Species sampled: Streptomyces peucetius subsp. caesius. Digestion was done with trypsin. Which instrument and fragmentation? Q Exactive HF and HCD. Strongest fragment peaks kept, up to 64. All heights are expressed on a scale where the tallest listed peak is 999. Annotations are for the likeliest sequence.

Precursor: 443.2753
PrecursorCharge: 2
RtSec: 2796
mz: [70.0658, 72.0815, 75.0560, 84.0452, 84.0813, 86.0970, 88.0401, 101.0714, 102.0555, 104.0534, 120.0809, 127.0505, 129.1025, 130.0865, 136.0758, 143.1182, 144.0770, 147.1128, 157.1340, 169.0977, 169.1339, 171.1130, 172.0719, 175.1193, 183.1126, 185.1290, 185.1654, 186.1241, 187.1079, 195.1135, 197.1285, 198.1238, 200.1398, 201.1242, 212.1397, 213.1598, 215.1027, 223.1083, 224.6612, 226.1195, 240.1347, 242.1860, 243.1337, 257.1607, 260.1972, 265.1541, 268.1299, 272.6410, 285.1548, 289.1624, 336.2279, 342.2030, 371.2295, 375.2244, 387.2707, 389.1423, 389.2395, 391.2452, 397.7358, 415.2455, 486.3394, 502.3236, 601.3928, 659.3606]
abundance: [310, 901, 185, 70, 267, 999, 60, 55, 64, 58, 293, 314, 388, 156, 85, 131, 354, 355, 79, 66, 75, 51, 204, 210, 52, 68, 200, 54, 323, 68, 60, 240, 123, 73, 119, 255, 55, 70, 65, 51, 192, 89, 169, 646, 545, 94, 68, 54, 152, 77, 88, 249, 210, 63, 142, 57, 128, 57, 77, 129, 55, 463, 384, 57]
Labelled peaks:
y1	147.1128
y2	260.1972
y3	389.2395
y4	502.3236
y5	601.3928
b1	172.0719
b2	285.1548
y1-H2O	129.1025
y1-NH3	130.0865
y2-H2O	242.1860
y3-H2O	371.2295
b2-NH3	268.1299
a1	144.0770
a2	257.1607
int(LV-CO)	185.1654
int(LV)	213.1598
int(LE)	243.1337
int(VLE)	342.2030
immonium V	72.0815
immonium E-H2O	84.0452
immonium K-NH3	84.0813
immonium L/I	86.0970
immonium E	102.0555
Call: (+57.02)-NLVLELK, probability 0.85; or something else, probability 0.15
Monoisotopic mass: 884.5331 Da | Mass error: +3.3 ppm | Order not fixed by the main ion series: none